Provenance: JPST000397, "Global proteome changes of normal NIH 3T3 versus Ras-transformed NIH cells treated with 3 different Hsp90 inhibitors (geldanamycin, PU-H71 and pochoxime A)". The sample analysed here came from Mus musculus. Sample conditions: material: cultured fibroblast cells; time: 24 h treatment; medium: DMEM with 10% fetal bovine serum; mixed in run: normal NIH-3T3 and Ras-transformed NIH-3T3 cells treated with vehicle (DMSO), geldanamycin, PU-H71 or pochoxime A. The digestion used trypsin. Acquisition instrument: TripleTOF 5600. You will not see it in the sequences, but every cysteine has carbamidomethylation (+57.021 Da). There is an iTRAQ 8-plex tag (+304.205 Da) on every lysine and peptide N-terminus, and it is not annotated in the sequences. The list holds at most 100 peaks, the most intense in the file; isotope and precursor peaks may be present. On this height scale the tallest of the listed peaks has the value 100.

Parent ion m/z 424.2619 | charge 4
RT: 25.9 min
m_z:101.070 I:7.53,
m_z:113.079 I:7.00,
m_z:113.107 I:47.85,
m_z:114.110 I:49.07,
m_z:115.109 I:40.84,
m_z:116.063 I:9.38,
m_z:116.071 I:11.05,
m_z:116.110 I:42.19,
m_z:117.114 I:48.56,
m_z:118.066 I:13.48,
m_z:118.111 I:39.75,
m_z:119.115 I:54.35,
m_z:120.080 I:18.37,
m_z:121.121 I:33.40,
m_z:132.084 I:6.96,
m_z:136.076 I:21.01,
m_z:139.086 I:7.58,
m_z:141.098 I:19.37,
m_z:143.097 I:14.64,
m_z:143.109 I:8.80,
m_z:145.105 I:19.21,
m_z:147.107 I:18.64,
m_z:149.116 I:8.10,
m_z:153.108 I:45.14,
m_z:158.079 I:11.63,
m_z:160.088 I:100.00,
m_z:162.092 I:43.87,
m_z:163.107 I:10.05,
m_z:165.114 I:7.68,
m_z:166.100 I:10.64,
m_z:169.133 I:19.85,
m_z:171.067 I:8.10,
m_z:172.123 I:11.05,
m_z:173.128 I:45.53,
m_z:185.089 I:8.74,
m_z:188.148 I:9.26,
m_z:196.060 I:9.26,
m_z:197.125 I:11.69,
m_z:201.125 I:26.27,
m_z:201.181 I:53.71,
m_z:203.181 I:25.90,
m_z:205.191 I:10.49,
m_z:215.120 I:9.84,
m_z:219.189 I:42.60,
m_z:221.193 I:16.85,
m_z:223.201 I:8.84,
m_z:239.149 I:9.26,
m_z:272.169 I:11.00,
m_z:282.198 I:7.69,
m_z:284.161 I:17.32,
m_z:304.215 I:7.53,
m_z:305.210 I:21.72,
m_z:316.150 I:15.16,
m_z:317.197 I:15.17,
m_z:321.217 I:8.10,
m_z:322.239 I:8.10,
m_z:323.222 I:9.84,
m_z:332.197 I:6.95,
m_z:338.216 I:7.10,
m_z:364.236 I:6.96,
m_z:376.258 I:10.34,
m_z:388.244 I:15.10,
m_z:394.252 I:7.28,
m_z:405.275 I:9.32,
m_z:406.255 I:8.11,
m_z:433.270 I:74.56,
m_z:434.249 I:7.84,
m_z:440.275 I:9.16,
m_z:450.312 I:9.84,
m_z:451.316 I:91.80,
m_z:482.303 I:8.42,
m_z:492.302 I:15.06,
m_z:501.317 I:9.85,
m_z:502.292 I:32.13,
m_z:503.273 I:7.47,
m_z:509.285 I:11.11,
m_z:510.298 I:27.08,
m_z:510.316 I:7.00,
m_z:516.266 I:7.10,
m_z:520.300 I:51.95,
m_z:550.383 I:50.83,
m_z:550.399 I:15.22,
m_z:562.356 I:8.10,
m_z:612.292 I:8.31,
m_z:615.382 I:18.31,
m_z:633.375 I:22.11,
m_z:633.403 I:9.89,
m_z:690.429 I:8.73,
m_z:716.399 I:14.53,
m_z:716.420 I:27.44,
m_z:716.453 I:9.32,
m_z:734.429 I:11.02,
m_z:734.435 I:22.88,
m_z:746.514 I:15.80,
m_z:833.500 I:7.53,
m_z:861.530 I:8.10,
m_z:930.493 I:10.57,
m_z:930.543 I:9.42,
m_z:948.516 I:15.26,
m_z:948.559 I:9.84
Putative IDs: {"QSLTVDPVVK": "high, 99%"}
Elemental formula: C62[13C]14H132N18[15N]2O22 | Explained intensity: 41% | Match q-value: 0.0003 | Protein's organism: Mus musculus | Precursor neutral mass: 1693.018 Da
Fragment annotation: 101.070 -> Imm-Q | 113.107 -> reporter ion | 114.110 -> reporter ion | 115.109 -> reporter ion | 116.110 -> reporter ion | 117.114 -> reporter ion | 118.111 -> reporter ion | 119.115 -> reporter ion | 121.121 -> reporter ion | 305.210 -> intact tag | 316.150 -> TVD internal | 405.275 -> a1 | 433.270 -> b1 | 451.316 -> y1 | 492.302 -> a2 | 502.292 -> b2-H2O | 503.273 -> b2-NH3 | 520.300 -> b2 | 550.383 -> y2 | 716.420 -> b4-H2O | 734.435 -> b4 | 833.500 -> b5 | 861.530 -> y5 | 948.516 -> b6